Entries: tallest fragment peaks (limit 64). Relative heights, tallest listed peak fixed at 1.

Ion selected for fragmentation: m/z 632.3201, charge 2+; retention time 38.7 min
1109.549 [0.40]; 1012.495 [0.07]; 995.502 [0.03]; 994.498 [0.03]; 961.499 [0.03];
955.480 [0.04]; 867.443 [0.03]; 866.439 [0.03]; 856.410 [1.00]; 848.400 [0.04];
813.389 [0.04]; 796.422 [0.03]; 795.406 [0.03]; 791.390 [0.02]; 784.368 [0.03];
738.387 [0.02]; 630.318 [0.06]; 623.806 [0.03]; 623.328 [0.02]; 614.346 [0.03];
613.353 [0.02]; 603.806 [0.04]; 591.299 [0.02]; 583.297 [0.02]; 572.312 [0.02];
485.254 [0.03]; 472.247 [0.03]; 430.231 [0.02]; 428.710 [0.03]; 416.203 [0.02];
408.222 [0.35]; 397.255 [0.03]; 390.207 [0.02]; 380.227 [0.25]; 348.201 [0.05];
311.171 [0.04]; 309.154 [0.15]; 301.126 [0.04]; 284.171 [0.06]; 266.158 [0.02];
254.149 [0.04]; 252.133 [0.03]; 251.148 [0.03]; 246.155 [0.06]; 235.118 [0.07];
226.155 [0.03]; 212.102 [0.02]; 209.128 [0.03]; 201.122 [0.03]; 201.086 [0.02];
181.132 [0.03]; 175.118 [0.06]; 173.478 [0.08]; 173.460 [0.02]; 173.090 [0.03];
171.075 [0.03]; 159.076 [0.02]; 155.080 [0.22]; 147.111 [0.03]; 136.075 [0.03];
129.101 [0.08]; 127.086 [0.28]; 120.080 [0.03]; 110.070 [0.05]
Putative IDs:
* GPPGVPESAPEAR [99%]
Modified residues: none
Formula: C54H86N16O19
Calculated monoisotopic mass: 1262.6255 Da
Share of listed intensity explained: 71%
Bonds covered: 9 of 12
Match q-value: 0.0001
Taxon: Labeo rohita
Fragment ions: a(2) 127.086; b(2) 155.080; int SA 159.076; int EA-CO 173.090; y(1) 175.118; int EA 201.086; y(2) 246.155; b(3) 252.133; int PGV 254.149; b(4) 309.154; a(5) 380.227; b(5)-H2O 390.207; b(5) 408.222; y(8)^2 428.710; y(4) 472.247; y(12)^2 603.806; p-NH3^2 623.806; y(6) 630.318; y(8) 856.410; y(9) 955.480; y(10)-H2O 994.498; y(10)-H2O M+1 995.502; y(10) 1012.495; y(11) 1109.549

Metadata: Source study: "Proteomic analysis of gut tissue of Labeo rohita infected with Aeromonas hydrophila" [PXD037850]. This sample is of Labeo rohita origin. Proteolysis was carried out with trypsin. Tandem mass spectra were obtained on Orbitrap Fusion by means of HCD fragmentation.